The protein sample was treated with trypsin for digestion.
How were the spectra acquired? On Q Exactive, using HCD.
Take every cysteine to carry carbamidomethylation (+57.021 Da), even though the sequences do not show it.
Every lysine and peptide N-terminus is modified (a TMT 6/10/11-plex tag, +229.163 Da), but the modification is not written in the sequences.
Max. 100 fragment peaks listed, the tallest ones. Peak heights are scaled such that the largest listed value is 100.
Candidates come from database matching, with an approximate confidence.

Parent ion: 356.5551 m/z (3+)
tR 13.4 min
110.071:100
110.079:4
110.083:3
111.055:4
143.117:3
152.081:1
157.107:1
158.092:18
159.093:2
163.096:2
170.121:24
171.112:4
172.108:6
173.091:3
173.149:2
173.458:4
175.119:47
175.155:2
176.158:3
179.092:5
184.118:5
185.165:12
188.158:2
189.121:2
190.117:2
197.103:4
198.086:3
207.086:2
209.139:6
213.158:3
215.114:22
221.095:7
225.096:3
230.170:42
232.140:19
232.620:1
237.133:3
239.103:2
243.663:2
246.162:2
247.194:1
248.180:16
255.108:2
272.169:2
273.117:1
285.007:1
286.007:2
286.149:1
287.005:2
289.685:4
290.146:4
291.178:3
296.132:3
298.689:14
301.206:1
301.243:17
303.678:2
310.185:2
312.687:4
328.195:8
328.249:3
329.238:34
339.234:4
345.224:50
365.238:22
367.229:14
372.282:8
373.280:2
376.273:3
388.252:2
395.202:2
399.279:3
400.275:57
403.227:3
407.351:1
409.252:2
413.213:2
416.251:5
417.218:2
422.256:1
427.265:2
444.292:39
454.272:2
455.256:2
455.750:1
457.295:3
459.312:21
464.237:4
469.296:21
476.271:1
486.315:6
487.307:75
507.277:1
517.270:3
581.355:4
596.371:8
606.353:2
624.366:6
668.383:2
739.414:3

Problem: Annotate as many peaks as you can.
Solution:
y1: 175.12
y2: 232.14
y3: 345.22
y4: 444.29
y5: 581.36
y5²⁺: 291.18
y6: 668.38
y7: 739.41
b1: 329.24
b2: 400.28
b3: 487.31
b4: 624.37
b4²⁺: 312.69
y1-H2O: 157.11
y1-NH3: 158.09
y2-NH3: 215.11
y3-NH3: 328.20
y4-NH3: 427.27
b3-H2O: 469.30
b4-H2O: 606.35
b4-H2O²⁺: 303.68
a1: 301.24
a2: 372.28
a3: 459.31
a4: 596.37
internal-IG-CO: 143.12
internal-IG: 171.11
internal-VI-CO: 185.17
internal-SH-CO: 197.10
internal-SH-H2O: 207.09
internal-HV-CO: 209.14
internal-VI: 213.16
internal-SH: 225.10
internal-HV: 237.13
internal-ASH: 296.13
internal-ASHV: 395.20
immonium H: 110.07
tag ion: 230.17

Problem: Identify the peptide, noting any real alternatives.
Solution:
  VASHVIGR, probability 99%

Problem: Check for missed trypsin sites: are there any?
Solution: None were missed.